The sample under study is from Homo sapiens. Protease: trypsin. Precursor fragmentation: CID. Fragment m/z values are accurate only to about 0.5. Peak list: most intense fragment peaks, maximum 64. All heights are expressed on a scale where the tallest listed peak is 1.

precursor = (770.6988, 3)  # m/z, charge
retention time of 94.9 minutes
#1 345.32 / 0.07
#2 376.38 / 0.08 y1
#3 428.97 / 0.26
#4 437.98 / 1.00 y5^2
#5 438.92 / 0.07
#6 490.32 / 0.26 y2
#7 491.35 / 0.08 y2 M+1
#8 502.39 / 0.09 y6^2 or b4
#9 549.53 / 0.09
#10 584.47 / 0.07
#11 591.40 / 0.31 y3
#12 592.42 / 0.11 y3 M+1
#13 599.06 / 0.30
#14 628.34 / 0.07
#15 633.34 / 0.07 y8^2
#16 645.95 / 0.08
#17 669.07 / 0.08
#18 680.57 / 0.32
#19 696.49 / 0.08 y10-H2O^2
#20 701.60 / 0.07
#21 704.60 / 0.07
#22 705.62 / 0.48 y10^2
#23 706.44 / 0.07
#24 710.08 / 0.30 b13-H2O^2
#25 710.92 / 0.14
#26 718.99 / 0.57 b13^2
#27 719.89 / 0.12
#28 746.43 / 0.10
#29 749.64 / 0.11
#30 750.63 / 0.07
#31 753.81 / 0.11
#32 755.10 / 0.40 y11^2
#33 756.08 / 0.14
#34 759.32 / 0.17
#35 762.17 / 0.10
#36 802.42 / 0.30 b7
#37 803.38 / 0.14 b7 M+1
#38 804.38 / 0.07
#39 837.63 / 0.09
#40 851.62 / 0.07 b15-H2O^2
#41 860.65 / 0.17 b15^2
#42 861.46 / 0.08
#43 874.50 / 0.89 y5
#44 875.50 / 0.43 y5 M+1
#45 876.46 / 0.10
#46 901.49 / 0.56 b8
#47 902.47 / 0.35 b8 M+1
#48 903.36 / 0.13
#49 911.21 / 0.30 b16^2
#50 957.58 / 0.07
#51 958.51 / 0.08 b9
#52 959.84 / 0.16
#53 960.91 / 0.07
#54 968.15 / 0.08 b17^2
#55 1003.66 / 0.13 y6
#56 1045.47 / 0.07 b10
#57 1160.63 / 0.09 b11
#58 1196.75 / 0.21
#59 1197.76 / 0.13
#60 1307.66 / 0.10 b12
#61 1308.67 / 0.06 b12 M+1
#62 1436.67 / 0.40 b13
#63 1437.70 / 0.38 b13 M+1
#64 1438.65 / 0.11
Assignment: DRDDNSVVGSDFEPWTNK(+229.16), 99%
Modifications: a TMT 6/10/11-plex tag on K18
Formula: C96[13C]4H149N26[15N]O36
Theoretical neutral mass: 2309.0763 Da
Intensity explained: 68%
Cleavages seen: 10 of 17
Protein match: VPS35 endosomal protein-sorting factor-like (VPS35L, Q7Z3J2)
Residues: 103-120
Organism: Homo sapiens
Measured neutral mass: 2309.075 Da
Order taken from the database: D1-V7, P14-W15